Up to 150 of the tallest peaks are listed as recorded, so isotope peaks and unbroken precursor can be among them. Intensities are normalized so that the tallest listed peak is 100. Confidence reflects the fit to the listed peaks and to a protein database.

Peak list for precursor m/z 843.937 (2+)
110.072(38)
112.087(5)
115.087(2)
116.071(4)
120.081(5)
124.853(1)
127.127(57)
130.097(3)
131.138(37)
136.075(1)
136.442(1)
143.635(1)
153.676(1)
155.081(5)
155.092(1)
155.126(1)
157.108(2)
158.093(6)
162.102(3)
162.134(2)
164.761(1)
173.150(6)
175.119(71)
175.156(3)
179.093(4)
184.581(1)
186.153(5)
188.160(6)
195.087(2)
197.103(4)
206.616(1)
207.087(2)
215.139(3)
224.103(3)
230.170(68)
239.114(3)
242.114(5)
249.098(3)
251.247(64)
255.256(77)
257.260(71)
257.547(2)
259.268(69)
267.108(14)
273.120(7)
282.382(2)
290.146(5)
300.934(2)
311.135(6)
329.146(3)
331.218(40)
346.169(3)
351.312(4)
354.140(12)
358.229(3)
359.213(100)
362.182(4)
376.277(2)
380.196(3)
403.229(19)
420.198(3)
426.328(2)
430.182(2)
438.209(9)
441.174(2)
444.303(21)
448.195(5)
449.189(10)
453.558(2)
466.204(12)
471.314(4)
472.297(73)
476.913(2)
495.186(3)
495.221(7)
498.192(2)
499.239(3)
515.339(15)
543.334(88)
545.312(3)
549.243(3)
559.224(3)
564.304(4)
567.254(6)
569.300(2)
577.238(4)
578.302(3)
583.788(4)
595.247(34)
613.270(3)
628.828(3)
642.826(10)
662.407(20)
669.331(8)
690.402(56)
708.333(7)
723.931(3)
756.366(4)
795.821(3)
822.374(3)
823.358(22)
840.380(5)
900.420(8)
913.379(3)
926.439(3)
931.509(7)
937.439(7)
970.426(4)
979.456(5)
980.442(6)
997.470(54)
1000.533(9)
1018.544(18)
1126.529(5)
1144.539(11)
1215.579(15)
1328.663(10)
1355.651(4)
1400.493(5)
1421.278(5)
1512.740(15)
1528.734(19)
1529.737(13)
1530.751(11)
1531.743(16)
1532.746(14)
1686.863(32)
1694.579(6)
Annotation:
175.119 → y_1 +R
290.146 → y_2 +D
403.229 → y_3 +I
669.331 → y_5 +HE
756.366 → y_6 +S
900.420 → y_8 +GS
997.470 → y_9 +P
499.239 → y_9²⁺
1144.539 → y_10 +F
1215.579 → y_11 +A
1328.663 → y_12 +L
359.213 → b_1 +[TMT6plex]-E
472.297 → b_2 +L
543.334 → b_3 +A
690.402 → b_4 +F
931.509 → b_7 +PGS
1018.544 → b_8 +S
578.302 → b_9²⁺ +H
642.826 → b_10²⁺ +E
1512.740 → b_12 +ID
157.108 → y_1-H2O
158.093 → y_1-NH3
273.120 → y_2-NH3
979.456 → y_9-H2O
980.442 → y_9-NH3
1126.529 → y_10-H2O
1000.533 → b_8-H2O
569.300 → b_9-H2O²⁺
331.218 → a_1
444.303 → a_2
515.339 → a_3
662.407 → a_4
1686.863 → prec
155.081 → internal PG
224.103 → internal PGS-H2O
239.114 → internal HE-CO
242.114 → internal PGS
249.098 → internal HE-H2O
267.108 → internal HE
329.146 → internal PGSS
354.140 → internal SHE
362.182 → internal HEI-H2O
380.196 → internal HEI
441.174 → internal SSHE
466.204 → internal PGSSH
495.221 → internal HEID
595.247 → internal PGSSHE
110.072 → imm. H
112.087 → imm. R-NH3
120.081 → imm. F
230.170 → intact tag
127.127 → reporter ion
131.138 → reporter ion
Peptide call: [TMT6plex]-ELAFPGSSHEIDR
Reliability: firm, 99%
Formula: C71[13C]4H116N19[15N]O24
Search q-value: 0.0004
Taxon: Pisum sativum
Measured neutral mass: 1685.859 Da
Residues the ladder does not order: G6-S7

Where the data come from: The material is from Lathyrus oleraceus subsp. oleraceus. Experimental condition: material: seed protein isolate. The protease used was trypsin. Data acquired on Q Exactive.